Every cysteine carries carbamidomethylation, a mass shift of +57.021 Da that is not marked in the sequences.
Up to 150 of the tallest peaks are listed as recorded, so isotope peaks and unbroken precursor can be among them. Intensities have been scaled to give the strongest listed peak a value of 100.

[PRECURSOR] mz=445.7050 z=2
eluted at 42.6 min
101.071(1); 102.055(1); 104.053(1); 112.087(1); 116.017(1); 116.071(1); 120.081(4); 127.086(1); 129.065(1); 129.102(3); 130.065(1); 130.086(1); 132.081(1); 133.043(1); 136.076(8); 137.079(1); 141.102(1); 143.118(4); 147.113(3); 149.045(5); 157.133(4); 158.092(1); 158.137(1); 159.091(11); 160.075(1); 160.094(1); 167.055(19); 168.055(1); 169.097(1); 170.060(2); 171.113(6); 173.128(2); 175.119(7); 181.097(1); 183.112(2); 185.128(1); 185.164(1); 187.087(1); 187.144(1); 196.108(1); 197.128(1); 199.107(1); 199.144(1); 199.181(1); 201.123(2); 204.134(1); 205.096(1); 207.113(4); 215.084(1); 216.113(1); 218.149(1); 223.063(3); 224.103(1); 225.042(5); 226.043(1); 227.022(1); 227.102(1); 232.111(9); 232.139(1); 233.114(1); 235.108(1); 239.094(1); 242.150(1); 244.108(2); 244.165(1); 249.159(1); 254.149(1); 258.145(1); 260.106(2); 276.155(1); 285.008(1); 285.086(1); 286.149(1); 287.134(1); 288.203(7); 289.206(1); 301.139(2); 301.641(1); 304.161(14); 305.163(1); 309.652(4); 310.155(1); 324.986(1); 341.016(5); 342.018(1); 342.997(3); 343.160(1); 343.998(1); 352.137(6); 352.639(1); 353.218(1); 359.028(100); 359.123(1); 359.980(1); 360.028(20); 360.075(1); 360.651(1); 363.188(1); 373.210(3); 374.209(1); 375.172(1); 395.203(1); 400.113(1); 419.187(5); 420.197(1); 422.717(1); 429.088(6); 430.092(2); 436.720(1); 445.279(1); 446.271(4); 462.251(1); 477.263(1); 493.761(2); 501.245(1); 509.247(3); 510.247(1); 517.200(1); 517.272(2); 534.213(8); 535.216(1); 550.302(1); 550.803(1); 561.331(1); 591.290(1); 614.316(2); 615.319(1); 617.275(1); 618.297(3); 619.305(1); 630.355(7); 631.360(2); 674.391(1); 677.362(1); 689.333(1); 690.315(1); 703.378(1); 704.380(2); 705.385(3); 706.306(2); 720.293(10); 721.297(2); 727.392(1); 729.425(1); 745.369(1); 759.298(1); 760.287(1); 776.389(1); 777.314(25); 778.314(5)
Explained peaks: 175.119 is y(1) | 304.161 is y(2) | 419.187 is y(3) | 534.213 is y(4) | 720.293 is y(5) | 360.651 is y(5)++ | 777.314 is y(6) | 171.113 is b(2) | 158.092 is y(1)-NH3 | 286.149 is y(2)-H2O | 287.134 is y(2)-NH3 | 352.137 is y(5)-NH3++ | 759.298 is y(6)-H2O | 760.287 is y(6)-NH3 | 143.118 is a(2) | 102.055 is immonium E | 112.087 is immonium R-NH3 | 159.091 is immonium W | 160.094 is immonium W M+1 | 305.163 is y(2) M+1 | 352.639 is y(5)-NH3++ M+1 | 535.216 is y(4) M+1 | 721.297 is y(5) M+1 | 778.314 is y(6) M+1
Leading candidate: LGWDDER
Est. probability: 0.99
Modifications: none
Monoisotopic mass: 889.3930 Da
Matched intensity: 25%
Observed mass: 889.395 Da
Stretches of unproven order: none

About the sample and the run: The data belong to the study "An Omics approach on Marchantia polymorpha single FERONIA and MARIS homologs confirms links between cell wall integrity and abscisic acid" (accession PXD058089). Sample organism: Marchantia polymorpha. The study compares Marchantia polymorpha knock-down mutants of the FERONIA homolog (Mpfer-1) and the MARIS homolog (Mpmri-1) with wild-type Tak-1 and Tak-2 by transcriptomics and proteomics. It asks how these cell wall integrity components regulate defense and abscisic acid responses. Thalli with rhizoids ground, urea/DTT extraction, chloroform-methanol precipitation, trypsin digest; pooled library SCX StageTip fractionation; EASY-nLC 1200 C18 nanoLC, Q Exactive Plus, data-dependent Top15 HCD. Sample conditions: run type: fraction series; material: thallus with rhizoids; pooled conditions: Tak-1, Tak-2, Mpfer-1, Mpmri-1; extract: strong cation exchange fractionation; fraction: SCX fraction 7. Enzyme used for proteolysis: trypsin. Fragmentation was carried out by HCD, with Q Exactive Plus as the instrument.